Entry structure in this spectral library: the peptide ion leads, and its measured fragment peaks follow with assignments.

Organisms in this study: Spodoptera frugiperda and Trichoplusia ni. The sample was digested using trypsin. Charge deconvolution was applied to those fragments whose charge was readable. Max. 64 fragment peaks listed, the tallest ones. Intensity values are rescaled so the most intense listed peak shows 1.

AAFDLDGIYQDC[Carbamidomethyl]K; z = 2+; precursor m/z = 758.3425
120.081 : 1.000 (Imm-F) | 136.076 : 0.479 (Imm-Y) | 998.424 : 0.405 (y8) | 175.119 : 0.369 |
307.143 : 0.344 (y2) | 288.203 : 0.333 | 263.103 : 0.315 (int FD) | 713.292 : 0.288 (y5) |
143.082 : 0.238 (b2) | 115.087 : 0.225 (a2) | 422.171 : 0.217 (y3) | 110.072 : 0.203 |
883.395 : 0.191 (y7) | 129.102 : 0.185 (y1-18) | 253.119 : 0.166 | 261.124 : 0.165 |
147.113 : 0.163 (y1) | 545.199 : 0.162 | 334.139 : 0.144 (int AFD) | 405.177 : 0.136 (b4) |
166.086 : 0.129 | 201.123 : 0.119 (int DL-28) | 1111.506 : 0.118 (y9) | 247.143 : 0.110 |
472.240 : 0.101 | 550.228 : 0.099 (y4) | 533.203 : 0.099 (y4-17) | 741.427 : 0.093 |
235.108 : 0.092 (int FD-28) | 770.311 : 0.091 | 133.043 : 0.091 (Imm-C(cam)) | 300.156 : 0.091 |
408.195 : 0.090 | 211.144 : 0.088 | 286.139 : 0.087 (int LDG) | 219.149 : 0.086 |
130.087 : 0.085 (y1-17) | 1226.533 : 0.084 (y10) | 233.128 : 0.084 | 226.118 : 0.081 |
246.157 : 0.080 | 157.133 : 0.080 | 244.093 : 0.076 (int QD) | 908.361 : 0.076 |
826.375 : 0.071 (y6) | 201.087 : 0.069 | 183.149 : 0.068 | 215.139 : 0.068 |
981.399 : 0.066 (y8-17) | 407.156 : 0.066 (int YQD) | 158.092 : 0.063 | 229.117 : 0.061 (int DL) |
841.339 : 0.061 | 191.118 : 0.061 (int AF-28) | 185.128 : 0.061 | 742.414 : 0.060 |
910.360 : 0.059 | 359.156 : 0.058 | 245.129 : 0.056 | 219.114 : 0.055 (int AF) |
207.113 : 0.053 | 187.108 : 0.051 | 1021.498 : 0.051 | 532.214 : 0.050 (y4-18)
Posterior probability: 0.99

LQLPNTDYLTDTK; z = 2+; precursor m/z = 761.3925
242.150 : 1.000 (b2) | 1167.554 : 0.429 (y10) | 131.118 : 0.295 | 225.124 : 0.220 (b2-17) |
248.161 : 0.167 (y2) | 1065.554 : 0.155 | 229.094 : 0.123 | 815.478 : 0.122 |
702.394 : 0.121 | 428.177 : 0.114 (int PNTD) | 930.505 : 0.114 | 740.384 : 0.110 (y6) |
1001.543 : 0.102 | 464.236 : 0.100 (y4) | 175.119 : 0.081 | 212.103 : 0.081 (int PN) |
214.155 : 0.077 (a2) | 1070.500 : 0.074 (y9) | 577.320 : 0.074 (y5) | 355.234 : 0.073 (b3) |
120.081 : 0.073 | 920.399 : 0.072 | 129.103 : 0.071 (y1-18) | 1149.540 : 0.071 (y10-18) |
956.456 : 0.070 (y8) | 1280.637 : 0.069 (y11) | 313.151 : 0.068 (int PNT) | 136.076 : 0.063 (Imm-Y) |
591.241 : 0.062 (int PNTDY) | 147.113 : 0.061 (y1) | 1186.621 : 0.061 | 342.178 : 0.059 |
216.098 : 0.055 (int NT) | 172.072 : 0.052 | 217.082 : 0.051 (int TD) | 208.097 : 0.048 |
676.330 : 0.044 | 704.314 : 0.044 | 186.088 : 0.043 | 183.149 : 0.043 (int LP-28) |
855.408 : 0.042 (y7) | 110.072 : 0.040 | 159.113 : 0.037 | 197.129 : 0.037 |
297.120 : 0.036 | 363.188 : 0.036 (y3) | 187.108 : 0.035 | 253.118 : 0.035 |
458.298 : 0.034 | 130.087 : 0.033 (y1-17) | 1033.488 : 0.033 | 563.246 : 0.031 |
169.097 : 0.031 | 261.160 : 0.031 | 211.144 : 0.030 (int LP) | 233.165 : 0.030 |
687.300 : 0.028 | 230.150 : 0.027 (y2-18) | 199.072 : 0.025 (int TD-18) | 425.263 : 0.025 |
410.167 : 0.024 | 129.066 : 0.024 | 787.361 : 0.024 | 314.184 : 0.024
Posterior probability: 0.99